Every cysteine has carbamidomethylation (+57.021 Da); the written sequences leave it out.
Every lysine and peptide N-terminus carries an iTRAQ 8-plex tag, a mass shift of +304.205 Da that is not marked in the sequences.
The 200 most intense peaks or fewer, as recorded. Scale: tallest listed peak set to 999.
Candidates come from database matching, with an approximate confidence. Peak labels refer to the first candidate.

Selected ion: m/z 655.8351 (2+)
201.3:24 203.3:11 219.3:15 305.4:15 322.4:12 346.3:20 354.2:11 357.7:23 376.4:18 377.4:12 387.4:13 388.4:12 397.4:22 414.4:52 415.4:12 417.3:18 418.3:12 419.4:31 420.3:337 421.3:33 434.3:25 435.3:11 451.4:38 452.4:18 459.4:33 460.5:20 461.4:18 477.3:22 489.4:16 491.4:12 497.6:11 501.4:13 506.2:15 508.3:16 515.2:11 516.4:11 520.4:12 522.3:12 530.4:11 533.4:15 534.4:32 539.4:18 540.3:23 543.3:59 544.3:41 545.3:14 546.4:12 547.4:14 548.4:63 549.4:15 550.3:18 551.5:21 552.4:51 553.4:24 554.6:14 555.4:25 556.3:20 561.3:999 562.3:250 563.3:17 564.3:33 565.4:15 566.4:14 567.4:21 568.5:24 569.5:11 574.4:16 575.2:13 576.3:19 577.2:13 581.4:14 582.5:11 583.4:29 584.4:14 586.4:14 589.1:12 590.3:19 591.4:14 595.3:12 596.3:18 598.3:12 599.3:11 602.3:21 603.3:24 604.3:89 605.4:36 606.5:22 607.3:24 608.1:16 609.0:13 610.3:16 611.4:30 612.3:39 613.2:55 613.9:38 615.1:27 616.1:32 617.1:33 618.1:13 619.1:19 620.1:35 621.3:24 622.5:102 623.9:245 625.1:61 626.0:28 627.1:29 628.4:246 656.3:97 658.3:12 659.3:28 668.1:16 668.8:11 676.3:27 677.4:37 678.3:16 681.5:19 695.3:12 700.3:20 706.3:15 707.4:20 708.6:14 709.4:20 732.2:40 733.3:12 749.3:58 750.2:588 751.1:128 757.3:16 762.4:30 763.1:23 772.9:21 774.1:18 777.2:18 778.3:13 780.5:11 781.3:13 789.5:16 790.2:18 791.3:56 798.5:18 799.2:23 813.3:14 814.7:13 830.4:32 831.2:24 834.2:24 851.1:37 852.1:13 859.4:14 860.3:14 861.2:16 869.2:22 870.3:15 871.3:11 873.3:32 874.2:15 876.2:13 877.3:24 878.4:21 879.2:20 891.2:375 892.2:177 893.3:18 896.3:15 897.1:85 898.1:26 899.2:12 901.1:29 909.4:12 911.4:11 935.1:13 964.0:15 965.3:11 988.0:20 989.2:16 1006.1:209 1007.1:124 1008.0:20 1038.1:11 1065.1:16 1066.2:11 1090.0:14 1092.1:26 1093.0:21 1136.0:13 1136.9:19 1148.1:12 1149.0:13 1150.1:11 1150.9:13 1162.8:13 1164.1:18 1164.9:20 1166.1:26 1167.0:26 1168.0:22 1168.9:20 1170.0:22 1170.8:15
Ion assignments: y5 561.3 | y6 676.3 | y9 891.2 | b1 420.3 | b5 750.2 | b6 897.1 | y9-H2O 873.3 | b4-H2O 617.1 | b5-H2O 732.2 | a4 607.3 | b1 isotope 421.3 | y5 isotope 562.3 | b4-H2O isotope 618.1 | b5-H2O isotope 733.3 | b5 isotope 751.1 | y9-H2O isotope 874.2 | y9 isotope 892.2 | b6 isotope 898.1
Peptide call: DGGTDFPAAR
How sure: high
Backbone bonds with an ion: 4 of 9 | Neutral mass: 1309.656 Da | Residues whose order the peaks leave open: G2-T4, P7-R10

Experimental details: The analysed material came from Rattus rattus. Proteins digested, iTRAQ 8-plex labelled, pooled, fractionated by liquid chromatography (fractions each run separately), analysed by LC-MS/MS on LTQ Orbitrap Velos. Conditions of this sample: material: INS-1E insulinoma cells; strain: INS-1E. The digesting enzyme was trypsin. The measurements used LTQ Orbitrap Velos as the mass spectrometer and CID for fragmentation. Low-resolution MS/MS; allow 0.5 m/z on fragment masses.